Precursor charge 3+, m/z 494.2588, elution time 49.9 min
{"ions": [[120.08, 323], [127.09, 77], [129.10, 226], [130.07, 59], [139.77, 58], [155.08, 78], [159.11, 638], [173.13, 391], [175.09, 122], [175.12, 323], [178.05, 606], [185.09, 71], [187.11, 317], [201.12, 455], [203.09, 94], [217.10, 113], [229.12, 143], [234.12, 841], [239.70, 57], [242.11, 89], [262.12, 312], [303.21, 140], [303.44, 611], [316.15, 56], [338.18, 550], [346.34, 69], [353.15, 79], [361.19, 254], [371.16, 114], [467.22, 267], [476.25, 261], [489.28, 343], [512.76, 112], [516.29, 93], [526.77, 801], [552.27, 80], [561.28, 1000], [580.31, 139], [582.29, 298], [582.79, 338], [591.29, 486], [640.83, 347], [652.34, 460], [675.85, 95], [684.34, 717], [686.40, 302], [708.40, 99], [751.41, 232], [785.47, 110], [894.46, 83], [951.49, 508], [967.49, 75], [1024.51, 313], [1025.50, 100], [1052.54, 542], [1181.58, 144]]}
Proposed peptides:
* ISVETGGEKIEYR [99%]
Formula: C64H105N17O23; Error: -1.6 ppm; Cleavages seen: 11 of 12; Protein match: rRNA 2'-O-methyltransferase fibrillarin (Dvir\GJ21690, B4LL69); Protein's organism: Drosophila virilis; Observed mass: 1479.755 Da
Peak labels: 526.77 y9++, 684.34 y12++, 159.11 int. SV-CO, 338.18 y2+, 1052.54 y9+, 951.49 y8+, 591.29 y10++, 201.12 b2+, 173.13 a2+, 640.83 y11++, 582.79 y10-H2O++ 13C, 175.12 y1+, 187.11 int. SV, 582.29 y10-H2O++, 467.22 y3+, 476.25 y8++, 1181.58 y10+, 229.12 int. VE, 580.31 y4+, 708.40 y5+, 894.46 y7+
Looks chimeric with: NFVPGSEVYGEKR/3 at m/z 494.58, with 262.12 b2+, 303.21 y2+, 361.19 b3+, 489.28 y4+, 652.34 y5+, 751.41 y6+, 967.49 y8+, 1024.51 y9+

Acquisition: The sample derives from Drosophila virilis. Sample conditions: treatment: FLAG-only control pull-down; extract: anti-FLAG affinity purification, on-bead tryptic digest. The protease here was trypsin. Fragmentation: HCD; instrument: Q Exactive HF.